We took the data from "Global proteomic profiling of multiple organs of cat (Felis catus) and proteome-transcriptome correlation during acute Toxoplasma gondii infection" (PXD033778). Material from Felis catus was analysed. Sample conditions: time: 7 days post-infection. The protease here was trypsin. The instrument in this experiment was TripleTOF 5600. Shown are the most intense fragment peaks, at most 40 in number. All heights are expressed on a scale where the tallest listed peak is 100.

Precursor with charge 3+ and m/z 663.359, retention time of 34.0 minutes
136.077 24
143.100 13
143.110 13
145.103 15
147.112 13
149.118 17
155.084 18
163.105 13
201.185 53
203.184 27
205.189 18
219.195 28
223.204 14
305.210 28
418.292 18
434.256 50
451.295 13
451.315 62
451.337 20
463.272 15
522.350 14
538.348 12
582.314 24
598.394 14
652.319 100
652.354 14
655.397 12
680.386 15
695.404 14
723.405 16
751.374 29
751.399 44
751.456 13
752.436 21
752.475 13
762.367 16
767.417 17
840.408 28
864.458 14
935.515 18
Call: [iTRAQ8plex]-TMDVIAEGDPGFK[iTRAQ8plex] [99%]
Modifications: an iTRAQ 8-plex tag on the N-terminus and an iTRAQ 8-plex tag on K13 | Theoretical neutral mass: 1987.0546 Da | Bond coverage: 8 of 12 | From protein: Family with sequence similarity 114 member A2 (FAM114A2, A0ABI7X1I5) | Residues: 259-271 | Species: Felis catus | Residues the ladder does not order: T1-D3, I5-A6, E7-G8
Peak assignments:
* 305.21 = intact tag
* 434.26 = y5++
* 451.32 = y1
* 598.39 = y2
* 652.32 = b3
* 655.40 = y3
* 723.41 = a4
* 751.40 = b4
* 752.48 = y4
* 935.52 = b6